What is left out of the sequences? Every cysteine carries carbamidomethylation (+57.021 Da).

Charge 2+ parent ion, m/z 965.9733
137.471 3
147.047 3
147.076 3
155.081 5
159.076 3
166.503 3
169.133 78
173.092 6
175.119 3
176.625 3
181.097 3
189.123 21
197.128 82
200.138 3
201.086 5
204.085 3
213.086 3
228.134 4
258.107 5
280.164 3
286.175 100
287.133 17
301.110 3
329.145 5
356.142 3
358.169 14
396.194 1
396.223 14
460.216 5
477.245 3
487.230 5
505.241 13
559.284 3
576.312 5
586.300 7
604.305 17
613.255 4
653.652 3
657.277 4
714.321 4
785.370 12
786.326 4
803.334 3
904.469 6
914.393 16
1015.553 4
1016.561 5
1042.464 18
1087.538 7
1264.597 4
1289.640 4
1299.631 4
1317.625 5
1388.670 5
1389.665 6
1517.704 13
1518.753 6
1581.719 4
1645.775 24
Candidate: TGQAFVKPEETEAEQPVA, high
PTMs: none
Error: +0.0 ppm
Protein's organism: Phaeodactylum tricornutum
Measured neutral mass: 1929.932 Da
Annotated peaks: 189.123 is y2 | 286.175 is y3 | 159.076 is b2 | 287.133 is b3 | 358.169 is b4 | 505.241 is b5 | 604.305 is b6 | 1087.538 is b10 | 1317.625 is b12 | 1388.670 is b13 | 1517.704 is b14 | 1645.775 is b15 | 396.223 is y4-H2O | 487.230 is b5-H2O | 586.300 is b6-H2O | 1299.631 is b12-H2O | 477.245 is a5 | 576.312 is a6 | 1289.640 is a12 | 169.133 is internal-PV-CO | 173.092 is internal-EA-CO | 197.128 is internal-PV | 201.086 is internal-EA | 258.107 is internal-EQ | 329.145 is internal-AEQ | 356.142 is internal-PEE | 1389.665 is b13 isotope

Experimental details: Source organism: Phaeodactylum tricornutum. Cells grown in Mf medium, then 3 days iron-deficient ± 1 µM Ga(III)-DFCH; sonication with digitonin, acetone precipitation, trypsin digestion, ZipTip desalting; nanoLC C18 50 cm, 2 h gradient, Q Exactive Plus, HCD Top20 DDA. Sample details: material: cells. The protein sample was treated with trypsin for digestion. Mass spectrometer: Q Exactive Plus.